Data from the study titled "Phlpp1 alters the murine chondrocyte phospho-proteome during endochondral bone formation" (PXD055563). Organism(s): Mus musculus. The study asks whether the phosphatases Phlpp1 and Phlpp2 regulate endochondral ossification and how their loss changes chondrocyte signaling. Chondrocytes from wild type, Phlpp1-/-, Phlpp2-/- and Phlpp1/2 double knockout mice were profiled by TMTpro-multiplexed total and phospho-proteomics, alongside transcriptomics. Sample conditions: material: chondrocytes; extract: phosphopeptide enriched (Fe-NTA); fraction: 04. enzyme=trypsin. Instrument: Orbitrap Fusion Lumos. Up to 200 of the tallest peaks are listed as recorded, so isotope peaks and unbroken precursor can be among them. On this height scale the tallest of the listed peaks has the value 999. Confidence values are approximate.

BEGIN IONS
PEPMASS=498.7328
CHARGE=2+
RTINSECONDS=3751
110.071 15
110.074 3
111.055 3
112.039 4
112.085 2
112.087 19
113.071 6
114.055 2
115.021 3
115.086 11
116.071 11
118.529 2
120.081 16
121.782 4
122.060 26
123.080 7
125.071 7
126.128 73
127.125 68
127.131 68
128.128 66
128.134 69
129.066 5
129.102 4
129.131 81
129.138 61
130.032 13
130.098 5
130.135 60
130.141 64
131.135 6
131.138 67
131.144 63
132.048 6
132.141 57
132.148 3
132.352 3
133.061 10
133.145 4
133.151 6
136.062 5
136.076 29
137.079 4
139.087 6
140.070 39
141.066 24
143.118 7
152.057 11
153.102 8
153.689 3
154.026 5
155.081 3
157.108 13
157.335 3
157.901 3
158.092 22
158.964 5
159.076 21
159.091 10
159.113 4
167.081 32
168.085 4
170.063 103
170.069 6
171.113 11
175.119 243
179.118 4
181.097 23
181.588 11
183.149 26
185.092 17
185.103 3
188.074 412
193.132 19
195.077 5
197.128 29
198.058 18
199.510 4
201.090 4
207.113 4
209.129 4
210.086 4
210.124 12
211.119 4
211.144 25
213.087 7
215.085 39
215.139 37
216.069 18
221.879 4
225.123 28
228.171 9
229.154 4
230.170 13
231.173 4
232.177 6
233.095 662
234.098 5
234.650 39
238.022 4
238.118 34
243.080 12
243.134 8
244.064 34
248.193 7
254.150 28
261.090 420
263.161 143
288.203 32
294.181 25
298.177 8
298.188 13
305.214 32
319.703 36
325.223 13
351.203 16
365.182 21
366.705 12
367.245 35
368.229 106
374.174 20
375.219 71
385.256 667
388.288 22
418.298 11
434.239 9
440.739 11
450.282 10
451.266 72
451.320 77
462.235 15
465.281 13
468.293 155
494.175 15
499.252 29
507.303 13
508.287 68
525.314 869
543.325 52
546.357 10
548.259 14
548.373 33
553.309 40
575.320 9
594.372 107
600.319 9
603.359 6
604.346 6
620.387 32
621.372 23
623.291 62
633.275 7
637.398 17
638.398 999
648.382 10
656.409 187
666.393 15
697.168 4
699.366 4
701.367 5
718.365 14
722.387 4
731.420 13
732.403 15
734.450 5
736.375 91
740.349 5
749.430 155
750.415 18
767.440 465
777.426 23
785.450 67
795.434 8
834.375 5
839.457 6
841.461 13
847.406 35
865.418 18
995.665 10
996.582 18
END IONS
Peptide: (ac)-M(ox)ALPGT(ph)LR
Match probability: 55%
Alternatives: (ac)-M(ox)ALGPT(ph)LR (prob. 40%)
These differ by one swap of neighbours.
Neutral mass: 995.451 Da
Fragment matches for the leading candidate: 638.398 -> y6-H3PO4, 525.314 -> y5-H3PO4, 233.095 -> a2, 261.090 -> b2, 175.119 -> y1, 263.161 -> y5-H3PO4++, 736.375 -> y6, 129.131 -> reporter ion, 126.128 -> reporter ion, 128.134 -> reporter ion, 127.125 -> reporter ion, 127.131 -> reporter ion, 131.138 -> reporter ion, 128.128 -> reporter ion, 130.141 -> reporter ion, 131.144 -> reporter ion, 623.291 -> y5, 129.138 -> reporter ion, 130.135 -> reporter ion, 132.141 -> reporter ion, 319.703 -> y6-H3PO4++, 288.203 -> y2, 183.149 -> int LP-CO, 211.144 -> int LP, 158.092 -> y1-NH3, 374.174 -> b3, 112.087 -> Imm-R-NH3, 718.365 -> y6-H2O, 157.108 -> y1-H2O, 243.080 -> b2-H2O, 131.135 -> reporter ion, 133.151 -> reporter ion, 234.098 -> a2 13C, 133.145 -> reporter ion, 155.081 -> int PG, 132.148 -> reporter ion